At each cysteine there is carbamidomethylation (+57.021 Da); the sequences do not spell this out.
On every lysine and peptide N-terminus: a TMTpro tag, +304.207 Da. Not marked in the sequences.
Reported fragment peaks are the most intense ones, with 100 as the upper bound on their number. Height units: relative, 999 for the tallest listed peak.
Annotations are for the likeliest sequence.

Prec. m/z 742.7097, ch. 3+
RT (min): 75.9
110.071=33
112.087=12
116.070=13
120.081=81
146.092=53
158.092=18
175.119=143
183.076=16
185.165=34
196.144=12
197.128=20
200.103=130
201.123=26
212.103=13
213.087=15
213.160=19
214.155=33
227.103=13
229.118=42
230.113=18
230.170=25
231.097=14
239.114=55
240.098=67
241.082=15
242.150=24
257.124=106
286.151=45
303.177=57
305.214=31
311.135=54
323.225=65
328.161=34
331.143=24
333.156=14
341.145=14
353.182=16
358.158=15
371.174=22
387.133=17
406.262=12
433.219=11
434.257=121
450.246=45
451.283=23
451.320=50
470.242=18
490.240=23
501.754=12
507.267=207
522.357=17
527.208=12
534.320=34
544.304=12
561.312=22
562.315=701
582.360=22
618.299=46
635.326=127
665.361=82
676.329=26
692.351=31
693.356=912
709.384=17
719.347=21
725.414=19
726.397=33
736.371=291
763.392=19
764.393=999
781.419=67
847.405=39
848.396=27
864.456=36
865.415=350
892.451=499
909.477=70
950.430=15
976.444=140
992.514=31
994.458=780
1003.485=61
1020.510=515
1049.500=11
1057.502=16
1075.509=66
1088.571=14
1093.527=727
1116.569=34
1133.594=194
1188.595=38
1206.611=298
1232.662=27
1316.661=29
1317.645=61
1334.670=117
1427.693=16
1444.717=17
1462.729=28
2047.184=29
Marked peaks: {"y1+": 175.12, "y2+": 303.18, "y3+": 450.25, "y4+": 507.27, "y5+": 635.33, "y6+": 736.37, "y7+": 865.42, "y8+": 994.46, "y9+": 1093.53, "y10+": 1206.61, "y11+": 1334.67, "y12+": 1462.73, "b1+": 434.26, "b2+": 562.32, "b3+": 693.36, "b4+": 764.39, "b5+": 892.45, "b6+": 1020.51, "b7+": 1133.59, "b8+": 1232.66, "y1-NH3+": 158.09, "y2-NH3+": 286.15, "y4-NH3+": 490.24, "y5-NH3+": 618.30, "y6-NH3+": 719.35, "y7-H2O+": 847.41, "y7-NH3+": 848.40, "y8-H2O+": 976.44, "y9-H2O+": 1075.51, "y10-H2O+": 1188.60, "y11-H2O+": 1316.66, "y11-NH3+": 1317.65, "y12-H2O+": 1444.72, "b2-H2O+": 544.30, "b3-NH3+": 676.33, "b6-NH3+": 1003.49, "b7-NH3+": 1116.57, "a1+": 406.26, "a2+": 534.32, "a3+": 665.36, "a5+": 864.46, "a6+": 992.51, "internal-LV-CO": 185.17, "internal-AQ": 200.10, "internal-VE-CO": 201.12, "internal-TQ-H2O": 212.10, "internal-ET-H2O": 213.09, "internal-LV": 213.16, "internal-QL-CO": 214.16, "internal-VE": 229.12, "internal-TQ": 230.11, "internal-ET": 231.10, "internal-QL": 242.15, "internal-QQ": 257.12, "internal-AQQ": 328.16, "internal-QMA": 331.14, "internal-QGF": 333.16, "internal-VEE": 358.16, "Imm-R-NH3": 112.09, "Imm-F": 120.08, "cleaved tag": 305.21}
Sequences that fit:
1) EQMAQQLVEETQGFQR 0.99
Intensity explained: 89%; Cleavages seen: 15 of 15; Protein: Plectin (Plec, P30427); Position in protein: 2491-2506; Observed mass: 2225.107 Da

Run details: Sampled organism(s): Rattus norvegicus. Recorded for this sample: material: hippocampus; time: young adult (8 weeks old at start); tmt mix: ethanol gavage and water gavage rats; fraction: 16. Peptides were generated by digestion with trypsin. Recorded on Q Exactive HF.